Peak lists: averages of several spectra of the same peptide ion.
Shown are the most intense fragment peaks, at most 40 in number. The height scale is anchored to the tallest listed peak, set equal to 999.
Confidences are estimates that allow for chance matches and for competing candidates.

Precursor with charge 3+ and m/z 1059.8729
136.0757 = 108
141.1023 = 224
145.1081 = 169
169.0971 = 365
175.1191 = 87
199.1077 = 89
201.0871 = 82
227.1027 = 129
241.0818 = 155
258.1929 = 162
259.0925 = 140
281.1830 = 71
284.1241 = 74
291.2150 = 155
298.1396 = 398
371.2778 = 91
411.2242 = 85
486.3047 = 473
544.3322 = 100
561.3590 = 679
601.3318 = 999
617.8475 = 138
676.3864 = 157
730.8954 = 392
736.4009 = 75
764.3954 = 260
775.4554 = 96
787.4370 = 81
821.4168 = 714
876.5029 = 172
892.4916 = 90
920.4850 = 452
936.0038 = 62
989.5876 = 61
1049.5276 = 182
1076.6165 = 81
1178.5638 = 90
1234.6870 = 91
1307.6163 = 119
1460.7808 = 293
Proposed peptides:
  [iTRAQ4plex]-LIDDYGVEEEPAELPEGTSLTVDNK[iTRAQ4plex]R (near certain)
Modified residues: an iTRAQ 4-plex tag on the N-terminus and an iTRAQ 4-plex tag on K25
Explained intensity: 98%
Labelled peaks: 175.1191 is y1, 561.3590 is y3, 281.1830 is y3++, 676.3864 is y4, 775.4554 is y5, 876.5029 is y6, 989.5876 is y7, 1076.6165 is y8, 1234.6870 is y10, 617.8475 is y10++, 1460.7808 is y12, 730.8954 is y12++, 787.4370 is y13++, 936.0038 is y16++, 258.1929 is b1, 371.2778 is b2, 486.3047 is b3, 601.3318 is b4, 764.3954 is b5, 821.4168 is b6, 920.4850 is b7, 1049.5276 is b8, 1178.5638 is b9, 1307.6163 is b10, 544.3322 is y3-NH3, 736.4009 is a5, 892.4916 is a7, 141.1023 is internal PA-CO, 169.0971 is internal PA, 199.1077 is internal EP-CO, 201.0871 is internal AE, 227.1027 is internal EP, 241.0818 is internal EE-H2O, 259.0925 is internal EE, 284.1241 is internal PEG, 298.1396 is internal EPA, 411.2242 is internal PAEL, 136.0757 is imm(Y), 145.1081 is intact tag

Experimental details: Organism: Plasmodium falciparum. Precursors were fragmented using HCD.